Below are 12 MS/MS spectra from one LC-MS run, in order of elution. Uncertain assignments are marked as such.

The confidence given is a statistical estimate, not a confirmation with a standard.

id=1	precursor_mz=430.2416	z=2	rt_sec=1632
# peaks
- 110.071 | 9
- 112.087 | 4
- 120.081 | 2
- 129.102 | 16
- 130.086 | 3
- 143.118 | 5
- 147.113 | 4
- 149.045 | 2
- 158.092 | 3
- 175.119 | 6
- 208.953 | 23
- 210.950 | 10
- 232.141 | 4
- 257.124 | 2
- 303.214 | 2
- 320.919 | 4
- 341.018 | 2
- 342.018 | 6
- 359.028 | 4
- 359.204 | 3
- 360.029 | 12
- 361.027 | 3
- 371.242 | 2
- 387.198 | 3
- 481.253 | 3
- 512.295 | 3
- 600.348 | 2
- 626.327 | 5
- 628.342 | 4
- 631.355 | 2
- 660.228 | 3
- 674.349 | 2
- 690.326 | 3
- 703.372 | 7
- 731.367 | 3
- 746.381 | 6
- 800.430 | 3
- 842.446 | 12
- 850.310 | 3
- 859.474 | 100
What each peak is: precursor = 859.47, y6 = 703.37, y1 = 175.12, b5 = 628.34, y2 = 232.14, imm. R-17 = 112.09, y1-17 = 158.09, b3 = 371.24, a5 = 600.35
Ranked matches:
#1 RTLQEGR, probability 90%
Elemental formula: C34H62N14O12
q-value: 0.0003
Order taken from the database: T2-L3, Q4-E5

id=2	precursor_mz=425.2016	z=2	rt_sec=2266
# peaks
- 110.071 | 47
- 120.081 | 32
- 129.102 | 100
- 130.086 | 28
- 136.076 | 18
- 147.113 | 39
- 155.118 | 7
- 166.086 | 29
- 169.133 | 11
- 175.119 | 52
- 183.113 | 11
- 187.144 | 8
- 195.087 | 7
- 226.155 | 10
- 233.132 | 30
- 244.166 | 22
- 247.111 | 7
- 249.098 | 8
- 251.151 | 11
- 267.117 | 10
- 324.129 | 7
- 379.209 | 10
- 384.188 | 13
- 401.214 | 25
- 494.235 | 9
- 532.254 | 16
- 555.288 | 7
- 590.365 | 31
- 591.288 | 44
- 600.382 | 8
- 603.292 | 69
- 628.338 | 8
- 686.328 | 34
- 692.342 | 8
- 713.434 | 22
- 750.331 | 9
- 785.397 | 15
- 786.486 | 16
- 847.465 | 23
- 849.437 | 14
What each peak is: y5 = 603.29, y1 = 175.12, y6-64 = 686.33, y3 = 401.21, y4 = 532.25, y3-17 = 384.19, b2-64 = 183.11, y6 = 750.33, b2 = 247.11
Ranked matches:
#1 VM[+15.9949]AMPER, probability 99%
Elemental formula: C34H60N10O11S2
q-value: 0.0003
Order taken from the database: P5-E6

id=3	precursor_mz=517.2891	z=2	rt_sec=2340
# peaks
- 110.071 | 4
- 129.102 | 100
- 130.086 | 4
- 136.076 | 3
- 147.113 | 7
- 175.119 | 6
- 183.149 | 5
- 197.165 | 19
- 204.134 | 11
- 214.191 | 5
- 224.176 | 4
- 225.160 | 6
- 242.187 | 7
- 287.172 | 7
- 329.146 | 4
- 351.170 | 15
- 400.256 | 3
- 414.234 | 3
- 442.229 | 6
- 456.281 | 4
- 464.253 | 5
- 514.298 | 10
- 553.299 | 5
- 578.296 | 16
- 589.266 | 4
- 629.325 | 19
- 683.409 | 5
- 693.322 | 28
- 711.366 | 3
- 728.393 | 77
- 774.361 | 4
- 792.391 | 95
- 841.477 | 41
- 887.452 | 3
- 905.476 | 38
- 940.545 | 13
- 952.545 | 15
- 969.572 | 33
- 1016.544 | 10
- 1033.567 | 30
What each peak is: y1-18 = 129.10, y7 = 792.39, y7-64 = 728.39, y8-64 = 841.48, y8 = 905.48, precursor = 1033.57, y6 = 693.32, y6-64 = 629.33, y5 = 578.30, y3 = 351.17, y2 = 204.13, y5-64 = 514.30, y1 = 147.11, y3-64 = 287.17, b2 = 242.19, int. IVDN = 442.23, b2-17 = 225.16, y4 = 464.25, a2 = 214.19, b6 = 683.41, b5-17 = 553.30, b2-18 = 224.18, y1-17 = 130.09, b4 = 456.28, int. VDN = 329.15, y4-64 = 400.26
Ranked matches:
#1 KIVDNLM[+15.9949]GK, probability 99%
Elemental formula: C44H80N12O14S
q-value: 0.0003
Order taken from the database: none

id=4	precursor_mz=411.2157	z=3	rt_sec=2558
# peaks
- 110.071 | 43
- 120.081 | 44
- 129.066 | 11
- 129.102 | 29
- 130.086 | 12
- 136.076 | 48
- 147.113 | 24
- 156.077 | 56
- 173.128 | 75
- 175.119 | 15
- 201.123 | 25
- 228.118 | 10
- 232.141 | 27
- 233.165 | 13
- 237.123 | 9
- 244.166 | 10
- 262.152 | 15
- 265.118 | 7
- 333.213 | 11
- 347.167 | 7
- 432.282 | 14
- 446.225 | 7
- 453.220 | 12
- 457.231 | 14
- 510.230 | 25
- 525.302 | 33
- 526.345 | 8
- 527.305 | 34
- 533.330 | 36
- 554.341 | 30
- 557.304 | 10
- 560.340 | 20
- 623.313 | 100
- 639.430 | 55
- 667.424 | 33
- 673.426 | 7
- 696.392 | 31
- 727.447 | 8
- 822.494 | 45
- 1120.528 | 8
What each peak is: imm. F = 120.08, imm. H = 110.07, y1-18 = 129.10, y1 = 147.11, y1-17 = 130.09, b4-18 = 453.22, y2 = 244.17, y4 = 446.23
Ranked matches:
#1 FSHVTTIDSPK, probability 90%
Elemental formula: C55H86N14O18
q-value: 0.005
Order taken from the database: F1-I7, D8-S9

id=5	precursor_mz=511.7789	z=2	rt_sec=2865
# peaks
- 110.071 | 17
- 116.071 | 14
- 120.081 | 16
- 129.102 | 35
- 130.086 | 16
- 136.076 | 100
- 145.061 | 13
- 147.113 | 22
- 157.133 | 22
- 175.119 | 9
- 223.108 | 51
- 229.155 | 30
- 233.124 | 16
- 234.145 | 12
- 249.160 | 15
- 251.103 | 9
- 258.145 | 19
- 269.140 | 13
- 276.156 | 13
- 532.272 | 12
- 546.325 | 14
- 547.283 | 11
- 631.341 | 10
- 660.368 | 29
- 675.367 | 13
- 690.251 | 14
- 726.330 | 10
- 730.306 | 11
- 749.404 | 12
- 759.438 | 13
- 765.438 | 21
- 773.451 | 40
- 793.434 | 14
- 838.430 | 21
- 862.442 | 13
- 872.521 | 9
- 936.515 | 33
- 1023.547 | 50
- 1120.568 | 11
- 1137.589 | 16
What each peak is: imm. Y = 136.08, y1-18 = 129.10, y1 = 147.11, a2 = 157.13, y8 = 838.43, y1-17 = 130.09, y6 = 546.33, y7 = 675.37, y2 = 234.15
Ranked matches:
#1 ALYEAGAISK, probability 99%
Elemental formula: C46H75N11O15
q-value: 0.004
Order taken from the database: A1-L2, A5-I8

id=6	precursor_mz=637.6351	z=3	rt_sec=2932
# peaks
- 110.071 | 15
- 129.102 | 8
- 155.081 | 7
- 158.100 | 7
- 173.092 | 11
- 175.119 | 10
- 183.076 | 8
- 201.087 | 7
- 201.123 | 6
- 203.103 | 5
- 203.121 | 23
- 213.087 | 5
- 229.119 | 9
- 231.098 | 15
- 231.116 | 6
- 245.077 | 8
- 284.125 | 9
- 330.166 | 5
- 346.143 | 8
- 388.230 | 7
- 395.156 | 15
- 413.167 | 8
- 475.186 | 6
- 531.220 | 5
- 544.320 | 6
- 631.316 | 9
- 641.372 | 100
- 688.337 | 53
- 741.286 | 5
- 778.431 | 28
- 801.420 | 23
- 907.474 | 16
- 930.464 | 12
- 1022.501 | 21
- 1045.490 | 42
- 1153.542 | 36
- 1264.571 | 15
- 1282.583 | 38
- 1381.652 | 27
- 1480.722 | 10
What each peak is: y6 = 641.37, y11 = 1282.58, y10 = 1153.54, y7 = 778.43, y12 = 1381.65, y9 = 1022.50, y8 = 907.47, y11-18 = 1264.57, int. TE = 231.10, imm. H = 110.07, a2 = 173.09, y1 = 175.12, y13 = 1480.72, int. EV = 229.12, b3-18 = 284.13, int. DE = 245.08, b2-18 = 183.08, b4-18 = 413.17, b2 = 201.09, int. EV-28 = 201.12, int. VEMD = 475.19, y5 = 544.32, int. TE-18 = 213.09, int. TEV = 330.17, int. TE-28 = 203.10
Ranked matches:
#1 EATEVVEMDEHPAQAVR, probability 99%
Elemental formula: C79H127N23O30S
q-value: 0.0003
Order taken from the database: E1-A2, T3-E4, A13-V16

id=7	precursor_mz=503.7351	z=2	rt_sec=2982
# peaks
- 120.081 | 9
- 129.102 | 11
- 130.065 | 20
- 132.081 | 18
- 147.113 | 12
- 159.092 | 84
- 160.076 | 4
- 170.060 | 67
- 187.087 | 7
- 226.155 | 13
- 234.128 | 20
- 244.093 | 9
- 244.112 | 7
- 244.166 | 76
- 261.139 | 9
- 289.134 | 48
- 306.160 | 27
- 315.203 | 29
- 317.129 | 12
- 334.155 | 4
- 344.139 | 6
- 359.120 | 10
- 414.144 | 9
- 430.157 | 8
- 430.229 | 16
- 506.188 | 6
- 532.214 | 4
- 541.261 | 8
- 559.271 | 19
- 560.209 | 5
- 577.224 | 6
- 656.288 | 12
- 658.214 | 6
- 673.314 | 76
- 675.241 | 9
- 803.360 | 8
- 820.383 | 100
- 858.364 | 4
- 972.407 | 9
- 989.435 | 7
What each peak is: y7 = 820.38, imm. W = 159.09, y6 = 673.31, y2 = 244.17, y3 = 315.20, a2 = 306.16, y5 = 559.27, y4 = 430.23, y2-18 = 226.16, y6-17 = 656.29, y1 = 147.11, y1-18 = 129.10, int. NED = 359.12, int. NE = 244.09, b5-17 = 675.24, imm. F = 120.08, y7-17 = 803.36, y5-18 = 541.26, int. NEDA = 430.16, int. FNED = 506.19, b4-17 = 560.21, b2 = 334.16
Ranked matches:
#1 WFNEDAPK, probability 99%
Elemental formula: C47H63N11O14
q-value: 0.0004
Order taken from the database: none

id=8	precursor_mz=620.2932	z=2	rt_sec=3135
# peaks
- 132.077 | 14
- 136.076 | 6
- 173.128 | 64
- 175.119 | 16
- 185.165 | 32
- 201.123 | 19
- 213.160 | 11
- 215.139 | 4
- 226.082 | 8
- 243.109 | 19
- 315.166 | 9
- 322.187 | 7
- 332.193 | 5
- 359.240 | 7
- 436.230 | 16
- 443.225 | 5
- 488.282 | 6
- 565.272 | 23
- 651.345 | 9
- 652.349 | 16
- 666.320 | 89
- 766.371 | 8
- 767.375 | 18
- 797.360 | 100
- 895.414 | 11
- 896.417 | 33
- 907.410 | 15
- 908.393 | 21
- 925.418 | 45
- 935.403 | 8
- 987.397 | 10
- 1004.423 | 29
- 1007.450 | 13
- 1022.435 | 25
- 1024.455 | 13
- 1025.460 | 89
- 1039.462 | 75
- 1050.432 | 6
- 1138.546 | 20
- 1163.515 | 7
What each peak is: y6 = 797.36, y5 = 666.32, y8 = 1039.46, a2 = 173.13, y7 = 925.42, y8-17 = 1022.44, y4 = 565.27, y7-17 = 908.39, int. NQ = 243.11, b2 = 201.12, y3 = 436.23, y1 = 175.12, y7-18 = 907.41, b3 = 315.17, y2 = 322.19, b4 = 443.23
Ranked matches:
#1 SLNQMTENFR, probability 99%
Elemental formula: C51H82N16O18S
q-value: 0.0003
Order taken from the database: S1-L2

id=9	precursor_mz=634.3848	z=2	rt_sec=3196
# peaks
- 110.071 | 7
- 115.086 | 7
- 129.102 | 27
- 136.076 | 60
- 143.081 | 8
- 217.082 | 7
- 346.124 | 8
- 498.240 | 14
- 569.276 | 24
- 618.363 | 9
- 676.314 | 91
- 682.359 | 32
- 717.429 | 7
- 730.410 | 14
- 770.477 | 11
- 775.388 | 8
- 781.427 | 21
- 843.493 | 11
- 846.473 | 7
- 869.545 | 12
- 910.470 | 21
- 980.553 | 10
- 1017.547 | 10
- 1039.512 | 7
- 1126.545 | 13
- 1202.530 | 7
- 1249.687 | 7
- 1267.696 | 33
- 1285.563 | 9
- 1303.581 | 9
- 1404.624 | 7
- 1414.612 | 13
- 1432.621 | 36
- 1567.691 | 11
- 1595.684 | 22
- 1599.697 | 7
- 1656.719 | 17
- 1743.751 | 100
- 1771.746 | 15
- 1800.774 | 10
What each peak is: y1-18 = 129.10, y8 = 869.55, y7 = 770.48
Ranked matches:
#1 IGDIVLVKPGEK, probability 60%
#2 something else, probability 40%
Likely interfering peptide: AASEEVIAGM[+15.9949]FK (2+, m/z 634.81): b2 = 143.08, y4 = 498.24, y5 = 569.28, y6 = 682.36, y7 = 781.43, y8 = 910.47, y9 = 1039.51, y10 = 1126.55

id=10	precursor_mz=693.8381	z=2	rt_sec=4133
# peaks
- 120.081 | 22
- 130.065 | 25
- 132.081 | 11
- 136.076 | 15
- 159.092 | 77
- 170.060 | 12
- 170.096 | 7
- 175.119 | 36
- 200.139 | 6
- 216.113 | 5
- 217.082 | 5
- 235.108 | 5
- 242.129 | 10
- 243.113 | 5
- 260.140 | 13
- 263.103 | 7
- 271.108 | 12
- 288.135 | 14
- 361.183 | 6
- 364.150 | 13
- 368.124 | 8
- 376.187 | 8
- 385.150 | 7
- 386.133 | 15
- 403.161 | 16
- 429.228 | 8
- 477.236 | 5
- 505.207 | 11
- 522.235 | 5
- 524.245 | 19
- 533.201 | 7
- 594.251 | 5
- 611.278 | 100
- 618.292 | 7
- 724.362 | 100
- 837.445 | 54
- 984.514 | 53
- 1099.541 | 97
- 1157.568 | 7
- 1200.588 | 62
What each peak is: y5 = 611.28, y6 = 724.36, y9 = 1099.54, imm. W = 159.09, y10 = 1200.59, y7 = 837.45, y8 = 984.51, y1 = 175.12, imm. F = 120.08, y4 = 524.25, b3 = 403.16, imm. Y = 136.08, b2 = 288.14, a2 = 260.14, int. TDF = 364.15, int. DFL = 376.19, int. DF = 263.10, b3-18 = 385.15, y3 = 361.18, int. TDFL = 477.24, y5-17 = 594.25, int. YA = 235.11, int. TD = 217.08
Ranked matches:
#1 WTDFLISYADR, probability 99%
Elemental formula: C65H91N15O19
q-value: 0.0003
Order taken from the database: A9-D10

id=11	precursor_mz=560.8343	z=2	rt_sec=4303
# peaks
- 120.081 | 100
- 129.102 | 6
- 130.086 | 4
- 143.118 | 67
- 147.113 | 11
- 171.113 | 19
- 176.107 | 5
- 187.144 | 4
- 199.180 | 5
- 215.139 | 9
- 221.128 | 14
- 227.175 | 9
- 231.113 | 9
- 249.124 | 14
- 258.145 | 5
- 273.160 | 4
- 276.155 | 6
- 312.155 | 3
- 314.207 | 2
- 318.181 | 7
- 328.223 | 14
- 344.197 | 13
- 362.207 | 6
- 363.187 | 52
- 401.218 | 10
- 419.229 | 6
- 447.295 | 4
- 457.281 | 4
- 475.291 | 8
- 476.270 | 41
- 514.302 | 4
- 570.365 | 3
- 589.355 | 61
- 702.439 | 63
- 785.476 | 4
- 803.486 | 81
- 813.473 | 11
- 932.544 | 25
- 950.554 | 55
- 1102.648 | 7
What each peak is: imm. F = 120.08, y7 = 803.49, a2 = 143.12, y6 = 702.44, y5 = 589.36, y8 = 950.55, y3 = 363.19, y4 = 476.27, y8-18 = 932.54, b2 = 171.11, int. FT-28 = 221.13, int. FT = 249.12, int. TIL = 328.22, int. LFT-18 = 344.20, y1 = 147.11, b4-18 = 401.22, int. TI = 215.14, int. FT-18 = 231.11, int. IL = 227.18, int. LFTI = 475.29, b3 = 318.18, y1-18 = 129.10, y2 = 276.16, b4 = 419.23, int. LFT = 362.21, y2-18 = 258.15, int. IL-28 = 199.18, y7-18 = 785.48, int. TI-28 = 187.14, y1-17 = 130.09, b5-18 = 514.30, int. LIS = 314.21
Ranked matches:
#1 GLFTILISEK, probability 99%
Elemental formula: C53H89N11O15
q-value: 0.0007
Order taken from the database: G1-L2

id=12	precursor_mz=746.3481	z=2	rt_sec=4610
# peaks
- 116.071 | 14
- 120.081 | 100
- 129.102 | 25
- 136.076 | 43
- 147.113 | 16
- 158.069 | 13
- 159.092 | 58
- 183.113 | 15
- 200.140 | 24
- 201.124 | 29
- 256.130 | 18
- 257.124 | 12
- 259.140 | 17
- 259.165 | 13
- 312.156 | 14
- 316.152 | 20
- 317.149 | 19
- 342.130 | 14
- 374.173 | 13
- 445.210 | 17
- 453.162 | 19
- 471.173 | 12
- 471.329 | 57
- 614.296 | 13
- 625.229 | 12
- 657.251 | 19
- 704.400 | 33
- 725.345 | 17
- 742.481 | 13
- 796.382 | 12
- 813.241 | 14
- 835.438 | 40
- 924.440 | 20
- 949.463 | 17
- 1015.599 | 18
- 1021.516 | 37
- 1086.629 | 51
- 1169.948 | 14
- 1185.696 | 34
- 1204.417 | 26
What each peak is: imm. W = 159.09, y7 = 835.44, y8 = 1021.52, y6 = 704.40, y1-18 = 129.10, b5 = 657.25, b4-18 = 453.16, int. AMEL = 445.21, y1 = 147.11, b3 = 342.13, int. MEL = 374.17, b4 = 471.17
Ranked matches:
#1 [-17.0265]-QETEWMAMELLK, probability 90%
Elemental formula: C66H102N14O21S2
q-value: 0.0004
Order taken from the database: Q1-T3, A7-L11

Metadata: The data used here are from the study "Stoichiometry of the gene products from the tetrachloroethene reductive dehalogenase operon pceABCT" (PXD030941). Protease for the digest: trypsin. The experiment used Orbitrap Exploris 480 as its mass spectrometer.